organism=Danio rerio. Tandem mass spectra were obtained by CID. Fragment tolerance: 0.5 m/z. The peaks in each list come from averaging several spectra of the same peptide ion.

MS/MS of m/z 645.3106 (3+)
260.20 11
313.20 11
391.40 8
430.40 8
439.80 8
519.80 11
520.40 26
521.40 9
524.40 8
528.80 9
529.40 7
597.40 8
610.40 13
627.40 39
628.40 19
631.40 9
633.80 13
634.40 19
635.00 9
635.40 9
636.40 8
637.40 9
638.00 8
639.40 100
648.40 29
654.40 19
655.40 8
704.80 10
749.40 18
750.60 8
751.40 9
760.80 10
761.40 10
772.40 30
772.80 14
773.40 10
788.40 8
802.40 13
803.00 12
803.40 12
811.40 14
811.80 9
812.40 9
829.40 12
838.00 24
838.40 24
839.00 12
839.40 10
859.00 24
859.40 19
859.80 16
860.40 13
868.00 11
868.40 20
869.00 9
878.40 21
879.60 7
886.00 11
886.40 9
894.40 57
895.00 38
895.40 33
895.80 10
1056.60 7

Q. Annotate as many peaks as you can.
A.
y2+	260.20
b3+	313.20
y3+	391.40
y7++	439.80
b10-H2O++	519.80
y4+	520.40
y4+ iso1	521.40
b10++	528.80
y10++	597.40
b6-NH3+	610.40
b6+	627.40
b6+ iso1	628.40
y5-NH3+	631.40
prec-H2O+++	639.40
y5+	648.40
y11++	654.40
y6+	749.40
y6+ iso1	750.60
y13++	760.80
b14++	772.40
y14++	811.40
b15++	838.00
y15++	868.00
y7+	878.40
y7+ iso1	879.60
b16++	894.40
b10+	1056.60

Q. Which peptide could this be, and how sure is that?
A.
1. AQITNVNEGEETQEMLK (confidence 99%)

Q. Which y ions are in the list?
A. y2, y3, y4, y5, y6, y7, y10, y11, y13, y14 and y15.

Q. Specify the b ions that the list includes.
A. b3, b6, b10, b14, b15 and b16.

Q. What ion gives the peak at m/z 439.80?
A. That's y7++ at m/z 439.80, in other words the last 7 residues (ETQEMLK), charge 2+.